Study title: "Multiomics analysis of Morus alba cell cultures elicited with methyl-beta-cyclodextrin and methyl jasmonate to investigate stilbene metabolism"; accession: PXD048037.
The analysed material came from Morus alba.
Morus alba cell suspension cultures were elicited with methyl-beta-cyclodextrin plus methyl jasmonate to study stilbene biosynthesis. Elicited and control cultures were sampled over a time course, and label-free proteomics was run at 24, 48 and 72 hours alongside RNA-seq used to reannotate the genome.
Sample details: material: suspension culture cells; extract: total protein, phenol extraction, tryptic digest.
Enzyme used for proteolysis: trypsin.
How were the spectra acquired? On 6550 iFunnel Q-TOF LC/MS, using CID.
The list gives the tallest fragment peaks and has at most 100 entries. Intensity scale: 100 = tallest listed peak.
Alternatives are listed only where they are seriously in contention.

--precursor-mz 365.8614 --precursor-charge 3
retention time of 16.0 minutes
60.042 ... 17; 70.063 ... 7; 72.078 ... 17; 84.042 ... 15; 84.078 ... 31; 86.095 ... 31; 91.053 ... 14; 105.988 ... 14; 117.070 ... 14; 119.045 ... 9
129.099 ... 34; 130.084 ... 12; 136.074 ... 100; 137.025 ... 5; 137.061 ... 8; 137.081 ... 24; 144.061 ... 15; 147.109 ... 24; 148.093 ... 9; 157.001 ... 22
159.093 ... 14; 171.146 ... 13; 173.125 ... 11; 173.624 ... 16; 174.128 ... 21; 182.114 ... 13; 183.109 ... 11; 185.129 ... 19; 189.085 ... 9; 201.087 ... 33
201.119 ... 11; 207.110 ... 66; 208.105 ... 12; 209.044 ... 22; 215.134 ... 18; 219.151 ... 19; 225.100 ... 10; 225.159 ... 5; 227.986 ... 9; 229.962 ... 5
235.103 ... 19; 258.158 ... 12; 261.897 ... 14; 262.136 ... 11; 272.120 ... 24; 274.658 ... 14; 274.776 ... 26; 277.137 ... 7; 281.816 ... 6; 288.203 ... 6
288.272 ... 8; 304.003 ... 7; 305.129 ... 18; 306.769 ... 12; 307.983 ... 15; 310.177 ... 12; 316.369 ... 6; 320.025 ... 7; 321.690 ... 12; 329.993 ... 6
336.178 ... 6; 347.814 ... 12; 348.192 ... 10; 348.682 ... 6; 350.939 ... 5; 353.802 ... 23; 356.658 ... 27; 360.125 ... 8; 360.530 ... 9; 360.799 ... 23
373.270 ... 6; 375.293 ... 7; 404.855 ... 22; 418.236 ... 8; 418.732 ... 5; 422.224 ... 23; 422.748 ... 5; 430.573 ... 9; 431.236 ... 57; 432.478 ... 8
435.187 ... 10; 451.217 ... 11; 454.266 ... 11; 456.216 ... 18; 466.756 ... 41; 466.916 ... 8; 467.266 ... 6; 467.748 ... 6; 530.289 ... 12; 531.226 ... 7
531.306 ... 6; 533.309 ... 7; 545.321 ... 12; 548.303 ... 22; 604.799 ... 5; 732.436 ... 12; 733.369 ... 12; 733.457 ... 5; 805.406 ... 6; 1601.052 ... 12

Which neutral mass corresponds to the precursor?
Using (m/z − 1.00728) × 3, the mass is 1094.562 Da.

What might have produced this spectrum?
YAEALSDAKK
Reliability: 99%
Could also be: -

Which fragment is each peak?
| m/z | ion |
|---|---|
| 86.095 | Imm-L/I |
| 130.084 | y1-NH3 |
| 136.074 | Imm-Y |
| 173.624 | y3^2+ |
| 207.110 | a2 |
| 235.103 | b2 |
| 274.658 | y5^2+ |
| 422.224 | y8-H2O^2+ |
| 431.236 | y8^2+ |
| 435.187 | b4 |
| 466.756 | y9^2+ |
| 530.289 | y5-H2O |
| 548.303 | y5 |
| 732.436 | y7 |